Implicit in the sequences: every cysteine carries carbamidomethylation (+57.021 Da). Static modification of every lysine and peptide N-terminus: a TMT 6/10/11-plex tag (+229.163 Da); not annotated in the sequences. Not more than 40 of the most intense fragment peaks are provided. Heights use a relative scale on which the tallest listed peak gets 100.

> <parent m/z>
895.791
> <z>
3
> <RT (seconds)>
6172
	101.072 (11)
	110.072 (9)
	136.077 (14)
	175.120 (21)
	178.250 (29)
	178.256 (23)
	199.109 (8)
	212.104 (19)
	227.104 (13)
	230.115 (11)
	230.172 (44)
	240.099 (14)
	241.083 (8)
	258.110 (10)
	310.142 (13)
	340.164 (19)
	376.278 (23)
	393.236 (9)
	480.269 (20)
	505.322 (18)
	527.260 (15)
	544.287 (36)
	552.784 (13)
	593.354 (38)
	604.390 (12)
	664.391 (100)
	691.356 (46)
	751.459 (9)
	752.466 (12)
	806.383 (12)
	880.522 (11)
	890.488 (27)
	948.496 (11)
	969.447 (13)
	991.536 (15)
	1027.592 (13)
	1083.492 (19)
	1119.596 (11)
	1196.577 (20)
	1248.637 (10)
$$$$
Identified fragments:
175.120	y1 +R
544.287	y5
691.356	y6 +F
806.383	y7 +D
969.447	y8 +Y
1083.492	y9 +N
1196.577	y10 +L
393.236	b1 +Y
480.269	b2 +S
593.354	b3 +L
664.391	b4 +A
890.488	b6 +PE
991.536	b7 +T
1119.596	b8 +Q
1248.637	b9 +E
527.260	y5-NH3
199.109	int(PE-CO)
212.104	int(TQ-H2O)
227.104	int(PE)
230.115	int(TQ)
240.099	int(QE-H2O)
258.110	int(QE)
101.072	imm(Q)
136.077	imm(Y)
230.172	intact tag
Peptide: YSLAPETQEQLLNYDFPGNTR
Est. probability: 0.99
Lower-ranked matches: none found
Molecular formula: C117[13C]4H182N29[15N]O39; Monoisotopic mass: 2684.3285 Da; Intensity explained: 71%; Source protein: Stage 0 sporulation protein A homolog (Dhaf_4674, B8FXS0); Taxon: Desulfitobacterium hafniense; Measured neutral mass: 2684.351 Da

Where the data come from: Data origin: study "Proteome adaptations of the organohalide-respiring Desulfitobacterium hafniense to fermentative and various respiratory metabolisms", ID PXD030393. The origin of the sample is Desulfitobacterium hafniense DCB-2. Recorded for this sample: strain: DCB-2; material: cells; extract: OFF-Gel peptide fraction; fraction: 01. Enzymatic digestion was performed using trypsin. Instrument: Orbitrap Fusion Lumos; fragmentation: HCD.